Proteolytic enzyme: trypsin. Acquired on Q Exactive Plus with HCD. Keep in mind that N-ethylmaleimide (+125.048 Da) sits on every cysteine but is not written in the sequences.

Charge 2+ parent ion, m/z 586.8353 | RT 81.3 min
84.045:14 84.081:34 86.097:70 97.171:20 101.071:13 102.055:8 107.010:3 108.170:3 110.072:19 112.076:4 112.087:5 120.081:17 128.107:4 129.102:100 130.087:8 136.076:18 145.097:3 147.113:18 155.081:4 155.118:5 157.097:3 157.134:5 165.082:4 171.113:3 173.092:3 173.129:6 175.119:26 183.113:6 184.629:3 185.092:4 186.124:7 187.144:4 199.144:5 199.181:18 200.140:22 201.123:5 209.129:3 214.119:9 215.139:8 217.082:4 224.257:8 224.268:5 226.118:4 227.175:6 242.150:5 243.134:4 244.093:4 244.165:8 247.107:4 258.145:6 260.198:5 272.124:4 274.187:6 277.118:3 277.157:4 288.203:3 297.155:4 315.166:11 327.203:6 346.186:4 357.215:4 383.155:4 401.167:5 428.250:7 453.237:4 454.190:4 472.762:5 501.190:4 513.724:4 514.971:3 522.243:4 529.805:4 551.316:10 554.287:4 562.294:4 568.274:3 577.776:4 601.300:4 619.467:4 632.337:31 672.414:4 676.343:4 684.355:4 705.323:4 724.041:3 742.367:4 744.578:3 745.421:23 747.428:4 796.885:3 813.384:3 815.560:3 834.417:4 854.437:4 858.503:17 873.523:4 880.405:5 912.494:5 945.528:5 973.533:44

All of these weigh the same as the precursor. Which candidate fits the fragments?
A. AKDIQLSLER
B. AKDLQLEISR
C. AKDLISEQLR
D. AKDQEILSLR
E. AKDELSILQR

C, AKDLISEQLR.

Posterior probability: 0.99
Fragment assignments:
- y1, 175.119
- y2, 288.203
- y5, 632.337
- y6, 745.421
- y7, 858.503
- y8, 973.533
- y9^2, 551.316
- b2, 200.140
- b3, 315.166
- b4, 428.250
- b2-NH3, 183.113
- b3-H2O, 297.155
- internal KDL, 357.215
- imm(E-H2O), 84.045
- imm(K-NH3), 84.081
- imm(L/I), 86.097
- imm(Q), 101.071
- imm(E), 102.055
- imm(R-NH3), 112.087